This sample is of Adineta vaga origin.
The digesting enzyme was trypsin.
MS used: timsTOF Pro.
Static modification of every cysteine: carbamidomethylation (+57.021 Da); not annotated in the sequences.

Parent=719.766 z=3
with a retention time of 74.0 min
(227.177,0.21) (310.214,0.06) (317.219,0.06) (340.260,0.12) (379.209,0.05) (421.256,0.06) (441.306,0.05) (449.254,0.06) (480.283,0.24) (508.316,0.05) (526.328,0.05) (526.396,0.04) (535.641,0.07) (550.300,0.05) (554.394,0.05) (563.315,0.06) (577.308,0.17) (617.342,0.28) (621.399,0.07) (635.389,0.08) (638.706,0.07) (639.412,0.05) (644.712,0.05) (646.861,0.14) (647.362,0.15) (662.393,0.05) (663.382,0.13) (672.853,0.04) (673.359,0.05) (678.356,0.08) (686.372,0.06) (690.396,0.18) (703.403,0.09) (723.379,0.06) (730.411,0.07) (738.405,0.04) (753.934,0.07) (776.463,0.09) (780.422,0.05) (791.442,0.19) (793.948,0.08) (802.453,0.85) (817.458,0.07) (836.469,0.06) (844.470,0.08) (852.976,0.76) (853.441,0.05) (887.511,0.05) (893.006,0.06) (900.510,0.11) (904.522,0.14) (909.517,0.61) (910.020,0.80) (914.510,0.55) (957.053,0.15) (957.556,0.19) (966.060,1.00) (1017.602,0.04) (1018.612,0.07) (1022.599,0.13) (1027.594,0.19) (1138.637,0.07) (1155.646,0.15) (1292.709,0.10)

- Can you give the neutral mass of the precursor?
  (m/z − 1.00728) × 3 = 2156.276 Da.

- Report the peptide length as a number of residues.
  Length: 19 residues.

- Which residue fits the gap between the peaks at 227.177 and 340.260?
  The spacing comes out at 113.083. That corresponds to leucine or isoleucine (L/I), residue mass 113.084.

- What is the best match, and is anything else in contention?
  {"LIILTPTLHQLPSLHYGLK": "99%"}

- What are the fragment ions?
  y3 +GLK at 317.219; y4 +Y at 480.283; y5 +H at 617.342; y7 +SL at 817.458; y8 +P at 914.510; y9 +L at 1027.594; y10 +Q at 1155.646; y11 +H at 1292.709; y11^2+ at 646.861; y12^2+ +L at 703.403; y14^2+ +PT at 802.453; y15^2+ +T at 852.976; y16^2+ +L at 909.517; y17^2+ +I at 966.060; y18^2+ +I at 1022.599; b2 +LI at 227.177; b3 +I at 340.260; b5 +LT at 554.394; y10-17 at 1138.637; y15-17^2+ at 844.470; y16-18^2+ at 900.510; y17-18^2+ at 957.053; y17-17^2+ at 957.556; a5 at 526.396; LHQ internal at 379.209; IILT internal at 441.306; PTLH internal at 449.254; PTLHQ internal at 577.308; PTLHQL internal at 690.396; y11^2+ isotope at 647.362; y16^2+ isotope at 910.020

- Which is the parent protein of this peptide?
  Lysine--tRNA ligase (XAT740_LOCUS18124, A0A814NPG5, Adineta ricciae), residues 559 to 577; number of other genes with the same peptide: 2.

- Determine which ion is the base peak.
  m/z 966.060 is identified as y17^2+, representing the last 17 residues (ILTPTLHQLPSLHYGLK), charge 2+.